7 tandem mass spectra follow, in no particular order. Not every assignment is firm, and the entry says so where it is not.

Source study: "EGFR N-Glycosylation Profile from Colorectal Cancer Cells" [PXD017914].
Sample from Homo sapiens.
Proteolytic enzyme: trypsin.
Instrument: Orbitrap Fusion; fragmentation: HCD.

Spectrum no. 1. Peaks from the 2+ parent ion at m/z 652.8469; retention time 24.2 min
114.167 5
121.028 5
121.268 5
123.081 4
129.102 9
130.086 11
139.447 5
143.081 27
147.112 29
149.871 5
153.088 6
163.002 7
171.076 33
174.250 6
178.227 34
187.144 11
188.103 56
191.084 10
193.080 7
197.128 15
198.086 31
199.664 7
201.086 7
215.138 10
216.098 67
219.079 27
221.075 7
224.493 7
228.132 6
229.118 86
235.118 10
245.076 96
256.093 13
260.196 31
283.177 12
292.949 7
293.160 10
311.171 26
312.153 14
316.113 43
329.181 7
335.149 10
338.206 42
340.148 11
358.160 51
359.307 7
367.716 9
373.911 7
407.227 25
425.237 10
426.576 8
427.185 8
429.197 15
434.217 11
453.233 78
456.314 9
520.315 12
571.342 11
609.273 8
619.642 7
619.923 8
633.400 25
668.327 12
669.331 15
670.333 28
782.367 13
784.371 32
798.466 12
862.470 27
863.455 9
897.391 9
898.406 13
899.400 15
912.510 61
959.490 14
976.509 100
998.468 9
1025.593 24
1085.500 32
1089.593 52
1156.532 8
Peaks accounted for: y1 = 147.112, y2 = 260.196, y4 = 520.315, y5 = 633.400, y7 = 862.470, y8 = 976.509, y9 = 1089.593, b2 = 216.098, b3 = 329.181, y1-18 = 129.102, y1-17 = 130.086, y4-64 = 456.314, y7-64 = 798.466, y8-64 = 912.510, y8-17 = 959.490, y9-64 = 1025.593, b2-18 = 198.086, b3-18 = 311.171, b3-17 = 312.153, a2 = 188.103
Matches:
1) NTLNNDIM[Oxidation]LIK (high)
Chemical formula: C55H97N15O19S
Precursor error: -1.0 ppm
Bond coverage: 7 of 10
Source protein: Serine protease 1 (PRSS1, P00760)
Taxon: Bos taurus
Neutral mass: 1303.679 Da

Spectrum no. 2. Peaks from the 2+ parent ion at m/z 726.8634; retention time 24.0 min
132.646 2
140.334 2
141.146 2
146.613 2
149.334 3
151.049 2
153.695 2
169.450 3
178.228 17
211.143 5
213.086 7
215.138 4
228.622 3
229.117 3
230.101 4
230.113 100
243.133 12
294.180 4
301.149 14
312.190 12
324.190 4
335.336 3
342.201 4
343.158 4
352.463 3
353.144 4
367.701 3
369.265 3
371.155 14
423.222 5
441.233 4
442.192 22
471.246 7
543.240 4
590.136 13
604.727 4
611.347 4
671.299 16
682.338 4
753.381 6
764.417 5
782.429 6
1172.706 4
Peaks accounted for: y2 = 230.113, y3 = 301.149, y7 = 671.299, b2 = 243.133, b3 = 342.201, b4 = 471.246, b7 = 782.429, y2-17 = 213.086, b3-18 = 324.190, b7-18 = 764.417, a2 = 215.138, int PL = 211.143, int VE = 229.117, int PLT-18 = 294.180, int PLT = 312.190, int TPSG = 343.158, int PSGE = 371.155, int EPLT = 441.233, int PSGEA = 442.192
Matches:
1) ELVEPLTPSGEAPN (fairly high)
Chemical formula: C63H101N15O24
Precursor error: -1.5 ppm
Bond coverage: 6 of 13
Source protein: Epidermal growth factor receptor (EGFR, P00533)
Taxon: Homo sapiens
Neutral mass: 1451.712 Da

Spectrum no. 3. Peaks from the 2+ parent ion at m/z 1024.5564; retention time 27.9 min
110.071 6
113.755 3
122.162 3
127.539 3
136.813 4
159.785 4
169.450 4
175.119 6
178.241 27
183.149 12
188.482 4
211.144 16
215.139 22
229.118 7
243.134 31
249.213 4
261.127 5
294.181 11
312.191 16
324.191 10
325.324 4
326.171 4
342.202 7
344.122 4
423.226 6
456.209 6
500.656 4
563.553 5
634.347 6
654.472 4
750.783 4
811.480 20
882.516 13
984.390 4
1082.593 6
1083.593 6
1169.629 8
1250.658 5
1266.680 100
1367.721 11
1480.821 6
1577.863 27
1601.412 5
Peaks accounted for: y1 = 175.119, y7 = 811.480, y8 = 882.516, y10 = 1082.593, y11 = 1169.629, y12 = 1266.680, y13 = 1367.721, y14 = 1480.821, y15 = 1577.863, b2 = 243.134, b3 = 342.202, b3-18 = 324.191, a2 = 215.139, int PL-28 = 183.149, int PL = 211.144, int VE = 229.118, int PLT-18 = 294.181, int PLT = 312.191, int VEP = 326.171, int PSGE[Methyl]A = 456.209, y10 M+1 = 1083.593
Matches:
1) ELVEPLTPSGE[Methyl]APNQALLR (fairly high)
Chemical formula: C90H150N24O30
Precursor error: +1.6 ppm
Bond coverage: 11 of 18
Source protein: Epidermal growth factor receptor (EGFR, P00533)
Taxon: Homo sapiens
Neutral mass: 2047.098 Da

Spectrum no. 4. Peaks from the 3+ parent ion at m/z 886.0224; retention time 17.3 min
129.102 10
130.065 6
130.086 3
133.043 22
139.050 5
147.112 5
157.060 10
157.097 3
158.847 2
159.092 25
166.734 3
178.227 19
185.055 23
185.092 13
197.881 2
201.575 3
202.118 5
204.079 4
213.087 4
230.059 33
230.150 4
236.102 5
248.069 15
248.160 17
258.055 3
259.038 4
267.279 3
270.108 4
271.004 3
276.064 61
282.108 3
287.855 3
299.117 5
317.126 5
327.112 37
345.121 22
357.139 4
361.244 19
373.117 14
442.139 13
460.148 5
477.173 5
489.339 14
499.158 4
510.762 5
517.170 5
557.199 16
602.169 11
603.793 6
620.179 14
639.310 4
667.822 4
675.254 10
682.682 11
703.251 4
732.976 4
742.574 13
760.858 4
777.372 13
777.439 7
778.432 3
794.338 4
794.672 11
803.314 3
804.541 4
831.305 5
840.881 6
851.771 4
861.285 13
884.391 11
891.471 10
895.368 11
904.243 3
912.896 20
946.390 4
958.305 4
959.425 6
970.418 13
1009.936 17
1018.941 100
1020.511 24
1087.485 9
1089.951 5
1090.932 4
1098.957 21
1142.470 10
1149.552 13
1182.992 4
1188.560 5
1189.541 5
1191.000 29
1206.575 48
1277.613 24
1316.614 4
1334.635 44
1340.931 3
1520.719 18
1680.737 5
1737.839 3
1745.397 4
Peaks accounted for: y1 = 147.112, y2 = 248.160, y3 = 361.244, y4 = 489.339, y7 = 891.471, y8 = 1020.511, y8(2+) = 510.762, y9 = 1149.552, y10 = 1206.575, y10(2+) = 603.793, y11 = 1277.613, y11(2+) = 639.310, y12 = 1334.635, y12(2+) = 667.822, y13 = 1520.719, y13(2+) = 760.858, y14 = 1680.737, y14(2+) = 840.881, y15(2+) = 884.391, y16(2+) = 912.896, y17(2+) = 970.418, y18(2+) = 1018.941, y19(2+) = 1098.957, y20(2+) = 1142.470, y21(2+) = 1191.000, y21(3+) = 794.338, b2 = 276.064, b3 = 373.117, b4 = 460.148, b5 = 620.179, y1-18 = 129.102, y1-17 = 130.086, y2-18 = 230.150, y10-18 = 1188.560, y10-17 = 1189.541, y12-18 = 1316.614, y18-18(2+) = 1009.936, y19-18(2+) = 1089.951, b2-18 = 258.055, b4-18 = 442.139, b5-18 = 602.169, b9-18 = 958.305, a1 = 133.043, a2 = 248.069, a3 = 345.121, int PS-28 = 157.097, int PS = 185.092, int DP = 213.087, int PN[Deamidated]G = 270.108, int PN[Deamidated]GS = 357.139, int PN[Deamidated]GSC[Carbamidomethyl] = 517.170, int PSC[Carbamidomethyl]PN[Deamidated] = 557.199, int PN[Deamidated]GSC[Carbamidomethyl]W = 703.251, imm. W = 159.092
Matches:
1) C[Carbamidomethyl]DPSC[Carbamidomethyl]PN[Deamidated]GSC[Carbamidomethyl]WGAGEENC[Carbamidomethyl]QKLTK (high)
Chemical formula: C105H162N32O41S4
Precursor error: -0.2 ppm
Bond coverage: 19 of 22
Source protein: Epidermal growth factor receptor (EGFR, P00533)
Taxon: Homo sapiens
Neutral mass: 2655.045 Da

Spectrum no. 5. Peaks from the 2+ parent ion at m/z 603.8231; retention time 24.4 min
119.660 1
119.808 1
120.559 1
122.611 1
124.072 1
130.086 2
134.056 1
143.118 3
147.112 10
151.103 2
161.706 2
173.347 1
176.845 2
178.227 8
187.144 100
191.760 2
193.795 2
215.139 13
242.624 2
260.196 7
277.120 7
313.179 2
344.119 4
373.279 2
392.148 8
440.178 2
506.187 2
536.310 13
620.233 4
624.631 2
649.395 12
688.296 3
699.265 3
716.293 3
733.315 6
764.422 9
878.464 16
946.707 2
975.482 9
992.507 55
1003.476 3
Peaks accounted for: y1 = 147.112, y2 = 260.196, y3 = 373.279, y4 = 536.310, y5 = 649.395, y6 = 764.422, y7 = 878.464, y8 = 992.507, b2 = 215.139, y1-17 = 130.086, y8-17 = 975.482, a2 = 187.144, int IM[Dioxidation] = 277.120, int NND = 344.119, int DIM[Dioxidation] = 392.148, int NDIM[Dioxidation] = 506.187
Matches:
1) TLNNDIM[Dioxidation]LIK (fairly high)
Chemical formula: C51H91N13O18S
Precursor error: -0.8 ppm
Bond coverage: 8 of 9
Neutral mass: 1205.632 Da

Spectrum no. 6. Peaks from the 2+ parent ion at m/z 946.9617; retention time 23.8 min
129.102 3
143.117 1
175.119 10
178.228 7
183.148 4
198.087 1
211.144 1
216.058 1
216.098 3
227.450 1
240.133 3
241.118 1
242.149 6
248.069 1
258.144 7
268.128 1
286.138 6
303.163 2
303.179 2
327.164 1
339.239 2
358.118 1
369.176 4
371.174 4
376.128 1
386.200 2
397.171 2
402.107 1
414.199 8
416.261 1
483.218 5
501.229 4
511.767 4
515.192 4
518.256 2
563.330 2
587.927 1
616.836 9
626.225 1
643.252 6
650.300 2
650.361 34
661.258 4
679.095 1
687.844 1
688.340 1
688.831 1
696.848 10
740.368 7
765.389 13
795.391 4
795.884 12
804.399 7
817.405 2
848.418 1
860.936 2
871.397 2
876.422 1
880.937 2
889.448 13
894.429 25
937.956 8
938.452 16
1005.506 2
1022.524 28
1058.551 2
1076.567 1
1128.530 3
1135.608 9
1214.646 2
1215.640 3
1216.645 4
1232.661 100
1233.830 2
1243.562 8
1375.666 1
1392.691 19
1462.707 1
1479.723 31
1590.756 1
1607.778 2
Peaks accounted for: y1 = 175.119, y2 = 303.179, y3 = 416.261, y4 = 563.330, y5 = 650.361, y6 = 765.389, y7 = 894.429, y8 = 1022.524, y8(2+) = 511.767, y9 = 1135.608, y10 = 1232.661, y10(2+) = 616.836, y11 = 1392.691, y11(2+) = 696.848, y12 = 1479.723, y12(2+) = 740.368, y13 = 1607.778, y13(2+) = 804.399, y14(2+) = 860.936, y15(2+) = 889.448, b3 = 286.138, b4 = 414.199, b5 = 501.229, b6 = 661.258, b8 = 871.397, b10 = 1128.530, b11 = 1243.562, b14 = 1590.756, y7-18 = 876.422, y8-17 = 1005.506, y10-18 = 1214.646, y10-17 = 1215.640, y11-17 = 1375.666, y11-18(2+) = 687.844, y11-17(2+) = 688.340, y12-17 = 1462.707, y13-18(2+) = 795.391, y15-17(2+) = 880.937, b3-18 = 268.128, b4-17 = 397.171, b5-18 = 483.218, b6-18 = 643.252, a3 = 258.144, a4 = 386.200, precursor-18(2+) = 937.956, precursor-17(2+) = 938.452, int PI-28 = 183.148, int QS-18 = 198.087, int PI = 211.144, int QS = 216.098, int LQ = 242.149, int SC[Carbamidomethyl] = 248.069, int PIK = 339.239, int QSC[Carbamidomethyl]-18 = 358.118, int C[Carbamidomethyl]PI = 371.174, int QSC[Carbamidomethyl] = 376.128, y10-17 M+1 = 1216.645
Matches:
1) N[Deamidated]GLQSC[Carbamidomethyl]PIKEDSFLQR (high)
Chemical formula: C80H129N23O28S
Precursor error: -0.5 ppm
Bond coverage: 15 of 15
Source protein: Epidermal growth factor receptor (EGFR, P00533)
Taxon: Homo sapiens
Neutral mass: 1891.909 Da

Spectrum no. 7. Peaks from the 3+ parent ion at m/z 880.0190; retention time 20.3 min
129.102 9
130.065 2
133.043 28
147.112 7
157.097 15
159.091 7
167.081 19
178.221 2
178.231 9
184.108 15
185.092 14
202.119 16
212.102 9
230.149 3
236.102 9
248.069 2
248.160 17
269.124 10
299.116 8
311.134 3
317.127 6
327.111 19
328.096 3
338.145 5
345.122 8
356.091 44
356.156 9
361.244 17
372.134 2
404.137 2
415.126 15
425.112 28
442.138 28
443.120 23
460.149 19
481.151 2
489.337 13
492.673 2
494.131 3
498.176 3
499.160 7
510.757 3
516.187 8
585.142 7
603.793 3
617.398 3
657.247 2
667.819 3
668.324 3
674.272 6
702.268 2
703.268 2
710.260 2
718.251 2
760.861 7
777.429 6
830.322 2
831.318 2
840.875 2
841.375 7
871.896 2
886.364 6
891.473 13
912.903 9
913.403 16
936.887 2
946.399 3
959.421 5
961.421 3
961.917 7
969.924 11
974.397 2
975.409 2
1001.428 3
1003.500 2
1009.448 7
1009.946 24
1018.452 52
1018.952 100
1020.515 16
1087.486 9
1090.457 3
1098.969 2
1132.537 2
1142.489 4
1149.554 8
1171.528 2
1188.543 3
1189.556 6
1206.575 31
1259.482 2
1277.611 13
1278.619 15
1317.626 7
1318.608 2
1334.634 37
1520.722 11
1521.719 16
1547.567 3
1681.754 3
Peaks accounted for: y1 = 147.112, y2 = 248.160, y3 = 361.244, y4 = 489.337, y5 = 617.398, y6 = 777.429, y7 = 891.473, y8 = 1020.515, y8(2+) = 510.757, y9 = 1149.554, y10 = 1206.575, y10(2+) = 603.793, y11 = 1277.611, y12 = 1334.634, y12(2+) = 667.819, y13 = 1520.722, y13(2+) = 760.861, y14(2+) = 840.875, y16(2+) = 912.903, y17(2+) = 969.924, y18(2+) = 1018.452, b3 = 356.091, b4 = 443.120, y1-18 = 129.102, y2-18 = 230.149, y9-17 = 1132.537, y10-17 = 1189.556, y18-18(2+) = 1009.448, y18-17(2+) = 1009.946, b4-18 = 425.112, b5-18 = 585.142, a3 = 328.096, a4 = 415.126, int PS-28 = 157.097, int PS-18 = 167.081, int PN-28 = 184.108, int PS = 185.092, int PN = 212.102, int SC[Carbamidomethyl] = 248.069, int PNG = 269.124, int PSC[Carbamidomethyl]-18 = 327.111, int PSC[Carbamidomethyl] = 345.122, int PNGS = 356.156, int C[Carbamidomethyl]PN = 372.134, int C[Carbamidomethyl]WG = 404.137, int DPSC[Carbamidomethyl] = 460.149, int PNGSC[Carbamidomethyl] = 516.187, int PNGSC[Carbamidomethyl]W = 702.268, imm. C(cam) = 133.043, imm. W = 159.091, y12(2+) M+1 = 668.324, y16(2+) M+1 = 913.403, y18(2+) M+1 = 1018.952, y11 M+1 = 1278.619, y13 M+1 = 1521.719
Matches:
1) C[Pyro-carbamidomethyl]DPSC[Carbamidomethyl]PNGSC[Carbamidomethyl]WGAGEENC[Carbamidomethyl]QKLTK (medium)
Neutral mass: 2637.035 Da